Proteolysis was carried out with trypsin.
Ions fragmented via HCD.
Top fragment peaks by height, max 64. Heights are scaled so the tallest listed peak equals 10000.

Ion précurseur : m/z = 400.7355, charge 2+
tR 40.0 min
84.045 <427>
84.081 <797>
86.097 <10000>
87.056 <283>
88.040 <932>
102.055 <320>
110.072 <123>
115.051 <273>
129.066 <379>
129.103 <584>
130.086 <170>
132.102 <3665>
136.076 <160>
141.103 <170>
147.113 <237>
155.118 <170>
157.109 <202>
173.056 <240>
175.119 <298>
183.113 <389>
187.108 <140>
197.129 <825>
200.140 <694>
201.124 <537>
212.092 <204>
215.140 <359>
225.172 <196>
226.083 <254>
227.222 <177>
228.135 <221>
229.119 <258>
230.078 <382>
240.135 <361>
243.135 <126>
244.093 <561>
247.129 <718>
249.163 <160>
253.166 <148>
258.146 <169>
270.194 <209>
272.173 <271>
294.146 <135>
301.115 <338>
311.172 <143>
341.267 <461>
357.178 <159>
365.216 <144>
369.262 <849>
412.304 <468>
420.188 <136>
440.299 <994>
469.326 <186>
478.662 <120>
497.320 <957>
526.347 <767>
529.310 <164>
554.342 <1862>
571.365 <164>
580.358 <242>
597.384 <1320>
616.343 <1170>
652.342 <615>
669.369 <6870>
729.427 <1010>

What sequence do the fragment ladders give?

With a charge of 2+, the precursor at m/z 400.7355 amounts to 799.456 Da as a neutral molecule.

Series: b; read from: N-terminus; start: a proton (1.007):
b2 270.194: +269.187 = a gap that may be L/I + R (this step gives no order)
b3 369.262: +99.068 = V
b4 440.299: +71.037 = A
b5 497.320: +57.021 = G
b6 554.342: +57.022 = G
b7 669.369: +115.027 = D
Interval from the last b ion to the full peptide (MH+ less H2O): 113.08 = L/I

Putting the steps together: <269.187>VAGGDL. This is not a full sequence. L = Leu or Ile.

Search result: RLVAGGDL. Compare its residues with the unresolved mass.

RL weighs 269.185, for the gap of 269.187.
The whole peptide comes to 799.455 Da, against 799.456 measured.

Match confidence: firm, 99%
Ions assigned:
mz,ion
86.10,imm. L/I
87.06,int. GG-28
88.04,imm. D
115.05,int. GG
129.07,int. AG
132.10,y1
173.06,int. GD
228.14,int. VAG
229.12,y2-18
230.08,int. GGD
247.13,y2
249.16,b5(2+)
253.17,b2-17
270.19,b2
301.12,int. AGGD
341.27,a3
369.26,b3
412.30,a4
440.30,b4
469.33,a5
497.32,b5
526.35,a6
554.34,b6
652.34,b7-17
669.37,b7